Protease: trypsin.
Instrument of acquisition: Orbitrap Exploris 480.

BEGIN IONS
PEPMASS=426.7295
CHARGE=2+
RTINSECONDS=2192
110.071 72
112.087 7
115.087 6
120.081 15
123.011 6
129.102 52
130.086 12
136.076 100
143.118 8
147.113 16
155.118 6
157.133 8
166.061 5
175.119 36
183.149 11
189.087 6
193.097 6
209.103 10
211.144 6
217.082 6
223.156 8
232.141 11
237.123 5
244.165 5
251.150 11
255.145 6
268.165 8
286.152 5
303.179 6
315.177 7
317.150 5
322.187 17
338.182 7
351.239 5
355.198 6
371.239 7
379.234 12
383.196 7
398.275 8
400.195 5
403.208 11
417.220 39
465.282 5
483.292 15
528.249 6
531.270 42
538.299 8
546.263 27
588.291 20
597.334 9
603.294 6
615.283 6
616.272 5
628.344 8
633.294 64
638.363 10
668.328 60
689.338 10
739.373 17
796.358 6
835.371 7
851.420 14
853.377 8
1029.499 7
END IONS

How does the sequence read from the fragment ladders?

The precursor is at m/z 426.7295, its charge is 2+, and its neutral mass is 851.444 Da.

y ladder, read from the C-terminal end, beginning with water plus a proton (19.018):
y1 175.119: +156.101 = R
y3 403.208: +228.089 = a gap that may be M + P, or N + N (this step gives no order)
y4 531.270: +128.062 = Q
y5 668.328: +137.058 = H
y6 739.373: +71.045 = A
Interval from the last y ion to the full peptide (MH+): 113.08 = L/I

Result: LAHQ<228.089>R, incomplete where a mass is shown. Mass does not tell L from I, so L stands for either.

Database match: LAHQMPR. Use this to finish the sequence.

The gap of 228.089 is MP, calculated 228.093.
The whole peptide comes to 851.444 Da, against 851.444 measured.

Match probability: 98%
Assignments: 110.071 (imm H), 112.087 (imm R-17), 157.133 (a2), 175.119 (y1), 255.145 (y2-17), 322.187 (b3), 403.208 (y3), 531.270 (y4), 668.328 (y5), 739.373 (y6)